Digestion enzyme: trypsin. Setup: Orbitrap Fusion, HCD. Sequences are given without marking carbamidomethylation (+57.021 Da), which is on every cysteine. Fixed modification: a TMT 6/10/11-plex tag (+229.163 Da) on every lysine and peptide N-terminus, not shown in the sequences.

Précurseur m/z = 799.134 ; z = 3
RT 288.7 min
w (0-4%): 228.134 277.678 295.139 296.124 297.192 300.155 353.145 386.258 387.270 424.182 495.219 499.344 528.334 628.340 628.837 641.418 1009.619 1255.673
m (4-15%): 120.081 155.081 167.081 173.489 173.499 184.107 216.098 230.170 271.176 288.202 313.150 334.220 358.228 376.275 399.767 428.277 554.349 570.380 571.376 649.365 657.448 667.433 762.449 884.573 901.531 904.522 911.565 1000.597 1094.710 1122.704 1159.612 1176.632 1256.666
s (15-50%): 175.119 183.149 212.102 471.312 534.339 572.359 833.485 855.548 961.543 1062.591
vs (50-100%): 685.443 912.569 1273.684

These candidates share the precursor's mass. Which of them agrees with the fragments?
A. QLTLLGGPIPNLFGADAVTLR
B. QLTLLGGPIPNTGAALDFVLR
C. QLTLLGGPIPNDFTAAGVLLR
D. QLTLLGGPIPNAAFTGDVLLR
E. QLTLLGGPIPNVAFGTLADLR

Option B.

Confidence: very strong, 99%
Peaks accounted for:
y1	175.119
y2	288.202
y3	387.270
y4	534.339
y5	649.365
y6	762.449
y7	833.485
y8	904.522
y9	961.543
y10	1062.591
y11	1176.632
y12	1273.684
b1	358.228
b2	471.312
b3	572.359
b4	685.443
b6	855.548
b7	912.569
b8	1009.619
b9	1122.704
y2-NH3	271.176
y11-NH3	1159.612
y12-H2O	1255.673
y12-NH3	1256.666
y12-H2O++	628.340
y12-NH3++	628.837
b3-H2O	554.349
b4-H2O	667.433
a4	657.448
a7	884.573
a9	1094.710
internal GP	155.081
internal PN-CO	184.107
internal PN	212.102
internal NT	216.098
internal LGG	228.134
internal PNT-H2O	295.139
internal ALD	300.155
internal PNT	313.150
immonium F	120.081
whole tag	230.170